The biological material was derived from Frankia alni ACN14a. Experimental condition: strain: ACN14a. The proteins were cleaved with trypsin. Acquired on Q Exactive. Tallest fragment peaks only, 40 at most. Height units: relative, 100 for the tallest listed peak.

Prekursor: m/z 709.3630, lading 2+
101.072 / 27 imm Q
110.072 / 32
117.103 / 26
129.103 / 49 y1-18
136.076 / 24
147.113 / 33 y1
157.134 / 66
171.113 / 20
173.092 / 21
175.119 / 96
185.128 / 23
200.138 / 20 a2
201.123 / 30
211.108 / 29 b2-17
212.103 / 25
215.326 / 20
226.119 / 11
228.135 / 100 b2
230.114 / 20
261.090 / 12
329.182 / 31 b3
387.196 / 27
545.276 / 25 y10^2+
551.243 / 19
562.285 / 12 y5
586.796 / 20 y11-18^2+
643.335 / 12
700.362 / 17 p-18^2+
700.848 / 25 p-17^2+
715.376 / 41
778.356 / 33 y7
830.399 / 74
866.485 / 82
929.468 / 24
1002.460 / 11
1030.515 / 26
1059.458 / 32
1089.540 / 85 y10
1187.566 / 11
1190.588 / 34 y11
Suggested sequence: VQTPTLTDAQTDK
Match probability: 0.90
Alternatives: -
Modified residues: none | Chemical formula: C59H100N16O24 | Mass error: +1.3 ppm | Bonds covered: 5 of 12 | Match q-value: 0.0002 | From protein: Protein-export membrane protein SecF (secF, Q0RNU2) | Protein's organism: Frankia alni | Neutral mass: 1416.711 Da | Residues the ladder does not order: V1-Q2, P4-L6, T7-D8, A9-D12